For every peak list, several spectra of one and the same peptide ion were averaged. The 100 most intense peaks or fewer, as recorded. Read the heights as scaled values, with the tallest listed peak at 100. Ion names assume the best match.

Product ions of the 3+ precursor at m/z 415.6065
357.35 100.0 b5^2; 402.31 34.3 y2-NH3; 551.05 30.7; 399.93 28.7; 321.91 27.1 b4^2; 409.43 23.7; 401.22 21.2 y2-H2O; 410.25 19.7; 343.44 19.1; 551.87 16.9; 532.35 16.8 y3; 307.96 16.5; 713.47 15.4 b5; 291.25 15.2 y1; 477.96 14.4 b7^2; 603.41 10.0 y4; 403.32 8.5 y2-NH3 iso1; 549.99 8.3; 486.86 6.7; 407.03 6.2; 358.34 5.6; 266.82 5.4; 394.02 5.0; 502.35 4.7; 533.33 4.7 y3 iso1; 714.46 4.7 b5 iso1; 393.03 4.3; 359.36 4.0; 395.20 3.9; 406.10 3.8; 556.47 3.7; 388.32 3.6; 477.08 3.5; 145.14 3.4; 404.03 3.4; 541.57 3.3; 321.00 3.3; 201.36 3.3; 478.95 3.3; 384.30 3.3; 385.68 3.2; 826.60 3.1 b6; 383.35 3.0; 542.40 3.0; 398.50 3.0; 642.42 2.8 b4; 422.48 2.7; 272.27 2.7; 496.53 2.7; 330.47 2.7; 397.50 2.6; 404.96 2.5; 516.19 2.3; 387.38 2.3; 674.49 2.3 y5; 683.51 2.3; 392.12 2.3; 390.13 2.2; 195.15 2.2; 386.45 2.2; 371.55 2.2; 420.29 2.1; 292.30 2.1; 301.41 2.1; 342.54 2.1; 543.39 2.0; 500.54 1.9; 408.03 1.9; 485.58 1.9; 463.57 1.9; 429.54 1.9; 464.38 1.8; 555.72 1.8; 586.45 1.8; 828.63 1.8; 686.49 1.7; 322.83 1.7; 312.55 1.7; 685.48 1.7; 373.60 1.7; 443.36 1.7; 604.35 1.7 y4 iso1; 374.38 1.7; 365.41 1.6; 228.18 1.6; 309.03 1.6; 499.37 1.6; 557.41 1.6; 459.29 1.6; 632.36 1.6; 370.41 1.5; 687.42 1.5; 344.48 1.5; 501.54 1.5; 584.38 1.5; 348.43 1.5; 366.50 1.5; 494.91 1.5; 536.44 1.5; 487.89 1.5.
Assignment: [iTRAQ4plex]-K[iTRAQ4plex]GPAAIQK[iTRAQ4plex] [very high, 99%]
Mods: an iTRAQ 4-plex tag on the N-terminus, an iTRAQ 4-plex tag on K1 and an iTRAQ 4-plex tag on K8 | Cleavages seen: 5 of 7 | Order not shown by the fragments: K1-P3

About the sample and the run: Sampled organism(s): Arabidopsis thaliana. Peptides were fragmented with CID. The fragment scans are low resolution (about ±0.5 m/z).